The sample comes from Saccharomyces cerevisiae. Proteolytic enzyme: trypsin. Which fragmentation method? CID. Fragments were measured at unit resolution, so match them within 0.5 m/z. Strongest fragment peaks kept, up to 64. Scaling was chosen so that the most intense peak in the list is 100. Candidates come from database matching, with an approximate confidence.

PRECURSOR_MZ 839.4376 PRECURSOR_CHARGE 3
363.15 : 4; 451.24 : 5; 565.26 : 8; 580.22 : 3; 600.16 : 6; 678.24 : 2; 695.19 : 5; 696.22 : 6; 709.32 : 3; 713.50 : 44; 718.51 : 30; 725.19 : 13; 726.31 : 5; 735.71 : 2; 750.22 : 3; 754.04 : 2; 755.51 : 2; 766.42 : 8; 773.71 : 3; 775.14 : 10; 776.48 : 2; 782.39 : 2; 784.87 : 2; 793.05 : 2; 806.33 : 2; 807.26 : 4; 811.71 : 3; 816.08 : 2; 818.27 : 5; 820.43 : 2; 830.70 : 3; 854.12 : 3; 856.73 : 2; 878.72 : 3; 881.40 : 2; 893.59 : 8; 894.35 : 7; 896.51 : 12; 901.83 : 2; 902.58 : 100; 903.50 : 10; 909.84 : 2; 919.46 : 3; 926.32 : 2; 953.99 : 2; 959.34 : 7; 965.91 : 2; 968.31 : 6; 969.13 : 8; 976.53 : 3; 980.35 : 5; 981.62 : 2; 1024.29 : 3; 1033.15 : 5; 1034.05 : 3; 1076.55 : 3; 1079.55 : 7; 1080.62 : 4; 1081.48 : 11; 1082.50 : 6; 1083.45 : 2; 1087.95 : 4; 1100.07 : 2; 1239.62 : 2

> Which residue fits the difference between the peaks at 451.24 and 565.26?
Spacing 114.02 -> asparagine (N), residue mass 114.04.

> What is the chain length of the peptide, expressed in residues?
The peptide has 21 residues.

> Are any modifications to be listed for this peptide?
Yes, report carbamidomethylation on C19 and an iTRAQ 8-plex tag on K21.

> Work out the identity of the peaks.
{"451.24": "y1", "565.26": "y2", "725.19": "y3", "363.15": "y3^2", "718.51": "y10^2", "775.14": "y11^2", "902.58": "y14^2", "600.16": "b6", "713.50": "b7", "881.40": "b9", "968.31": "b10", "1081.48": "b11", "896.51": "b18^2", "976.53": "b19^2", "806.33": "y4-H2O", "696.22": "b7-NH3", "726.31": "y3+i", "1082.50": "b11+i"}

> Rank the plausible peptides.
NDLGAEIPASLPNSLAEVC[+57.0215]NK[+304.2054]
Est. probability: 99%

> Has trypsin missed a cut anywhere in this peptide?
No missed cleavages.

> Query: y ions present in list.
y1, y2, y3, y10, y11 and y14.

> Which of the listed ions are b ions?
b6, b7, b9, b10, b11, b18 and b19.

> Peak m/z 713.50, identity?
For m/z 713.50, the assignment is b7: the first 7 residues (NDLGAEI), charge 1+.